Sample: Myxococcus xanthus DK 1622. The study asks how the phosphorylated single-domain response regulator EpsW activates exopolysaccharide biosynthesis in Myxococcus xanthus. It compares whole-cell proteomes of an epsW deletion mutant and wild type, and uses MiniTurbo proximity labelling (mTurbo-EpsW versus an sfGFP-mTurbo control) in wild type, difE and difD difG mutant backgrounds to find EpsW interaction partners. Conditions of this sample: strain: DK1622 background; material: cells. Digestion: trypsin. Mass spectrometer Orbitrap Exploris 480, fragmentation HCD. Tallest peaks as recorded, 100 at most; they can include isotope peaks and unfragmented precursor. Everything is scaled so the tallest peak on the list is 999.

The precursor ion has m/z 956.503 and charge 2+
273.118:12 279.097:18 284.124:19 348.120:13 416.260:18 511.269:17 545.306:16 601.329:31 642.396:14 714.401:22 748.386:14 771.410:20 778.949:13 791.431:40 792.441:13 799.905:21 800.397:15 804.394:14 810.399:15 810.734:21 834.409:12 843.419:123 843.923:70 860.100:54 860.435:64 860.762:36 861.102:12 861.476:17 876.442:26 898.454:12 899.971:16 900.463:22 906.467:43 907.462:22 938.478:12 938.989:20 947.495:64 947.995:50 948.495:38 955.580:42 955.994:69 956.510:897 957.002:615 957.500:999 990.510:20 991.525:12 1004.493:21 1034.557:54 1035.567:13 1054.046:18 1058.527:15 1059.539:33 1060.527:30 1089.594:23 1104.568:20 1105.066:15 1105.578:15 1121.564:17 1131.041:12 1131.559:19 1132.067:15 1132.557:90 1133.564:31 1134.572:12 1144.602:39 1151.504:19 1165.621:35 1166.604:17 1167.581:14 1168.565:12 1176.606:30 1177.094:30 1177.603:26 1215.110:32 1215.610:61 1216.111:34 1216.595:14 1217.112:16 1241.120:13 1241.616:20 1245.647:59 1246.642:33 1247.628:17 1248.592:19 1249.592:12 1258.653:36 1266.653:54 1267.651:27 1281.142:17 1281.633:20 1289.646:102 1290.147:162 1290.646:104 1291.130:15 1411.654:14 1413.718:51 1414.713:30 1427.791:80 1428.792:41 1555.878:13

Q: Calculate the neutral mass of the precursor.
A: Using (m/z − 1.00728) × 2, the mass is 1910.991 Da.

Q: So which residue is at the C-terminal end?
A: Arginine, i.e. R.

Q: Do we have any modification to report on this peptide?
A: No, none to report.

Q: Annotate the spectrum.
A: y3 (416.26), y4 (545.31), y6 (791.43), y7 (906.47), y8 (1034.56), y9 (1165.62), y10 (1266.65), y11 (1413.72), y13++ (799.91), y14++ (843.42), y15++ (899.97), b10 (1121.56), y14-H2O++ (834.41), b8-H2O (860.44), b14-NH3++ (804.39), precursor-H2O++ (947.50), precursor++ (956.51), int(SGQ) (273.12), y6 iso1 (792.44), y14++ iso1 (843.92), y7 iso1 (907.46), precursor-H2O++ iso1 (948.00), precursor-H2O++ iso2 (948.50), y8 iso1 (1035.57), y10 iso1 (1267.65), y11 iso1 (1414.71)

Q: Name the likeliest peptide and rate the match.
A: LLSGQFTMKDFVEQIR (confidence 0.99)
Likely co-fragmented peptide: IKEVYDGAAGQLPEGSTYEQMKPQIVEFLTQQPK (4+, m/z 956.48): y5 (601.33), b6 (748.39), b8 (876.44), y9 (1089.59), b11 (1132.56), b12 (1245.65), y12 (1427.79), y13 (1555.88)